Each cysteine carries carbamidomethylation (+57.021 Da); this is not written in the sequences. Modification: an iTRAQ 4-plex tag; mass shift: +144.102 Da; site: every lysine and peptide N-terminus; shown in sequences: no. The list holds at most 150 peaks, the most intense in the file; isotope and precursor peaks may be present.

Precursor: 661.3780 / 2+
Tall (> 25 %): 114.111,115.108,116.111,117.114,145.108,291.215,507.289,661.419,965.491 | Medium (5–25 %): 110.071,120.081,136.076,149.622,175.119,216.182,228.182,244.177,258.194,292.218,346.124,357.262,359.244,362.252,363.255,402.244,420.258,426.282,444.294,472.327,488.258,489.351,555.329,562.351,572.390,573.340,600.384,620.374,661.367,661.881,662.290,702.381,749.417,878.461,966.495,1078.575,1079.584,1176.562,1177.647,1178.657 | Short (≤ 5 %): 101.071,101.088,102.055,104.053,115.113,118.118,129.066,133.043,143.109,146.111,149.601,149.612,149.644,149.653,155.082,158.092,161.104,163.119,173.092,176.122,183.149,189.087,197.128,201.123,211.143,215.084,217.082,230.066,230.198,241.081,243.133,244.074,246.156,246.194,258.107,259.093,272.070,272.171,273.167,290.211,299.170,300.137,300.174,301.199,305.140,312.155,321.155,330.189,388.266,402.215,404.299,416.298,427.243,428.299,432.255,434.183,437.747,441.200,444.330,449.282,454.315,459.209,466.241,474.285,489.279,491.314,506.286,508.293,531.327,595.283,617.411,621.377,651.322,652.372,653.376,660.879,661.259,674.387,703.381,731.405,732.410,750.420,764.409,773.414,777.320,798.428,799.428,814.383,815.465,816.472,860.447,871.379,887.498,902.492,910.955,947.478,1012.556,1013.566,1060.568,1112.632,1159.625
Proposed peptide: VLSEEISEK, 99%
Monoisotopic mass: 1320.7380 Da | Share of listed intensity explained: 64% | Cleavages seen: 8 of 8
Annotated peaks: 291.215 is y1, 420.258 is y2, 507.289 is y3, 620.374 is y4, 749.417 is y5, 878.461 is y6, 965.491 is y7, 1078.575 is y8, 244.177 is b1, 357.262 is b2, 444.294 is b3, 573.340 is b4, 702.381 is b5, 815.465 is b6, 902.492 is b7, 402.244 is y2-H2O, 489.279 is y3-H2O, 731.405 is y5-H2O, 860.447 is y6-H2O, 947.478 is y7-H2O, 1060.568 is y8-H2O, 426.282 is b3-H2O, 555.329 is b4-H2O, 216.182 is a1, 416.298 is a3, 674.387 is a5, 652.372 is parent-H2O(2+), 189.087 is SE-CO internal, 201.123 is LS internal, 217.082 is SE internal, 241.081 is EE-H2O internal, 243.133 is EI internal, 259.093 is EE internal, 346.124 is SEE internal, 459.209 is LSEE internal, 102.055 is E immonium, 145.108 is tag ion, 114.111 is tag reporter, 115.108 is tag reporter, 115.113 is tag reporter, 116.111 is tag reporter, 117.114 is tag reporter, 118.118 is tag reporter iso1, 146.111 is tag ion iso1, 292.218 is y1 iso1, 508.293 is y3 iso1, 621.377 is y4 iso1, 703.381 is b5 iso1, 732.410 is y5-H2O iso1, 750.420 is y5 iso1, 816.472 is b6 iso1, 966.495 is y7 iso1, 1079.584 is y8 iso1

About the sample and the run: This one is from Mus musculus. Experimental condition: material: sperm; itraq mix: Cmtm4 knockout and wild type. Digest: trypsin. Instrument used: Q Exactive.